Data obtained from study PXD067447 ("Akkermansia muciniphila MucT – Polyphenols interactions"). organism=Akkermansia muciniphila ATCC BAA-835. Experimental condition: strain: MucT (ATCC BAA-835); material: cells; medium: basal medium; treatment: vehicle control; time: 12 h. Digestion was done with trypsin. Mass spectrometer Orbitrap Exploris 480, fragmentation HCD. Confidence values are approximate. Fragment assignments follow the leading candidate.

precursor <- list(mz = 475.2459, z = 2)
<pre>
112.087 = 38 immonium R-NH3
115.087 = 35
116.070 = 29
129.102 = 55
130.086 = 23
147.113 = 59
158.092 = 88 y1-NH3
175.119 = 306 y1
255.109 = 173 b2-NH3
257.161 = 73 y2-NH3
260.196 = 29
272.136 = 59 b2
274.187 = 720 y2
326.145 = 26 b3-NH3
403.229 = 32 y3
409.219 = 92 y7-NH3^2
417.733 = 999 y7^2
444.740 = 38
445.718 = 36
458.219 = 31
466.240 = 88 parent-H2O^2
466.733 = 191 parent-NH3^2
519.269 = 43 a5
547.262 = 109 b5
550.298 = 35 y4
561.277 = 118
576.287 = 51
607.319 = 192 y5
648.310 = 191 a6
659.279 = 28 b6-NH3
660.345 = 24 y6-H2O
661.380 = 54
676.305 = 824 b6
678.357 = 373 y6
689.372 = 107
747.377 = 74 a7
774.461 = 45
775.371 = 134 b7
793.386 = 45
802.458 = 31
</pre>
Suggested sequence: DRAGFEVR, firm
Calculated monoisotopic mass: 948.4777 Da
Precursor error: -0.5 ppm
Intensity explained: 86%
Bonds covered: 7 of 7
Protein match: DNA-directed RNA polymerase subunit beta (rpoB, B2UQY2)
Neutral mass: 948.477 Da
Residues whose order the peaks leave open: none